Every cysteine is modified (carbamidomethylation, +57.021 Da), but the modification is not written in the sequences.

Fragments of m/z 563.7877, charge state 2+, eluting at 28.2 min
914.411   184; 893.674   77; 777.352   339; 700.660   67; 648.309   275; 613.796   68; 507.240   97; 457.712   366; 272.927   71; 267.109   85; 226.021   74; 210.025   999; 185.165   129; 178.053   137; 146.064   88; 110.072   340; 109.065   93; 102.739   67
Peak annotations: y5 648.309 | y6 777.352 | y7 914.411 | y7++ 457.712 | y8++ 507.240 | a2 185.165 | int(HE) 267.109 | immonium H 110.072
Match: IVHEACIER
Probability correct: 99%
Molecular formula: C47H79N15O15S
Monoisotopic mass: 1125.5601 Da
Error: +0.7 ppm
Share of listed intensity explained: 51%
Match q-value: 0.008
Order not shown by the fragments: A5-R9

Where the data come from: Proteins were subjected to digestion with trypsin. Fragment spectra were generated by HCD and measured on Q Exactive.